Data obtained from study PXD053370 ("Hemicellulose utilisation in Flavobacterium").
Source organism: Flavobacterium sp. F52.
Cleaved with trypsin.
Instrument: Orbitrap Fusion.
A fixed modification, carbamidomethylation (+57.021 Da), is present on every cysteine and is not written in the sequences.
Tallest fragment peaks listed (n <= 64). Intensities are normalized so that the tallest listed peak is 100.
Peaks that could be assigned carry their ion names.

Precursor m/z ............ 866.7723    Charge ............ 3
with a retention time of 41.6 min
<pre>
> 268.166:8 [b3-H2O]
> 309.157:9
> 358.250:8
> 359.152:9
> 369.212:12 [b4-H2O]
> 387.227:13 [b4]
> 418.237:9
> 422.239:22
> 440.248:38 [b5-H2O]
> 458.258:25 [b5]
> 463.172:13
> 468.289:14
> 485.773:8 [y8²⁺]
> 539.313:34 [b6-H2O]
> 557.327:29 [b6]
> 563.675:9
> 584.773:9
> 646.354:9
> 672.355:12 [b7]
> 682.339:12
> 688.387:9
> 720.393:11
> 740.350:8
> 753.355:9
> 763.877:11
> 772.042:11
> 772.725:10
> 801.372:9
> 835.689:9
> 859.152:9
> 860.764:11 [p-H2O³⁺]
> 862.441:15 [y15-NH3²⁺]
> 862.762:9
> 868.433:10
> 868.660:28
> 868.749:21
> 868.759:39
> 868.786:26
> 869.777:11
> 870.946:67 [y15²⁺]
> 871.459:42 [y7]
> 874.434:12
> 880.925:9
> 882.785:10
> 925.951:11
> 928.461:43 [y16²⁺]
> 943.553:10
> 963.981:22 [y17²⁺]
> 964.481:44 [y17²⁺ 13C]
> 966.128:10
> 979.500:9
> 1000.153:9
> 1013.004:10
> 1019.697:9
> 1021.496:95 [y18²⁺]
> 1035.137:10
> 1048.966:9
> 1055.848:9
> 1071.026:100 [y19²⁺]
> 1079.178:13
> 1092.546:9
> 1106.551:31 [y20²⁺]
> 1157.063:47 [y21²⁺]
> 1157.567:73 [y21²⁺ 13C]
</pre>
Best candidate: ATITAVDADPSVLNEMVQAFHGRR
Chance of being right: 0.90
Elemental formula: C111H180N34O36S; Mass error: -2.7 ppm; Intensity explained: 60%; Backbone bonds with an ion: 9 of 23; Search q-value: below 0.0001; Precursor neutral mass: 2597.295 Da